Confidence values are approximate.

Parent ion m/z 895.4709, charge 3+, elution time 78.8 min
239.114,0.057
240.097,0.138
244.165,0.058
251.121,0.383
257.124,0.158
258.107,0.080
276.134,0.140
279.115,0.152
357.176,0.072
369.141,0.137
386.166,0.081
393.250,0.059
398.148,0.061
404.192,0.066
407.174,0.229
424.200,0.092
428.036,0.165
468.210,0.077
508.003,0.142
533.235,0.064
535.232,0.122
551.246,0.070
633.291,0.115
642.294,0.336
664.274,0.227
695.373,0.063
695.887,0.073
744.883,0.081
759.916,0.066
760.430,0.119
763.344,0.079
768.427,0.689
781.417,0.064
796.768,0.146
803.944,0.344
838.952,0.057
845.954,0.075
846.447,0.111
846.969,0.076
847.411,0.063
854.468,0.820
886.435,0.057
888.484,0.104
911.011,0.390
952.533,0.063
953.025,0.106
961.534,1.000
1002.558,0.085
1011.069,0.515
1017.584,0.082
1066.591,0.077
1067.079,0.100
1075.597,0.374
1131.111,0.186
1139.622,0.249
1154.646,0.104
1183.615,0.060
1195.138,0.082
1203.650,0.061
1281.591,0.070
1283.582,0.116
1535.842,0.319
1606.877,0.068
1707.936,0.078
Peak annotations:
mz,ion
393.250,y3+
760.430,y7+
1017.584,y9+
1154.646,y10+
1535.842,y14+
768.427,y14++
1606.877,y15+
803.944,y15++
1707.936,y16+
854.468,y16++
911.011,y17++
961.534,y18++
1011.069,y19++
1075.597,y20++
1139.622,y21++
1203.650,y22++
279.115,b2+
407.174,b3+
535.232,b4+
664.274,b5+
763.344,b6+
759.916,y14-NH3++
845.954,y16-NH3++
952.533,y18-H2O++
953.025,y18-NH3++
1002.558,y19-NH3++
1066.591,y20-H2O++
1067.079,y20-NH3++
1131.111,y21-NH3++
1195.138,y22-NH3++
251.121,a2+
239.114,internal-HT
240.097,internal-QE-H2O
257.124,internal-QQ
258.107,internal-QE
276.134,internal-FQ
357.176,internal-QEV
386.166,internal-QQE
404.192,internal-FQQ
533.235,internal-FQQE
Likeliest peptide: MFQQEVTITAPNGLHTRPAAQFVK
Confidence: near certain
PTMs: none; Formula: C120H190N34O34S; Share of listed intensity explained: 77%; Backbone bonds with an ion: 13 of 23; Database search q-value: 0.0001; Observed mass: 2683.391 Da

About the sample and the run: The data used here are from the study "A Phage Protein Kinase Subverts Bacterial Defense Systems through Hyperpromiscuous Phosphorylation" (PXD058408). The analysed material came from Escherichia coli. The study asks how the T7 phage kinase (T7K, gene 0.7) counteracts bacterial defences, using phosphoproteomics of E. coli infected with wild-type T7 and kinase mutants, other phages, or carrying defence systems. The design includes uninfected controls, kinase knockout and catalytic-dead T7 mutants, time courses, and three biological replicates per infection state. The digesting enzyme was trypsin. Fragmentation was carried out by HCD.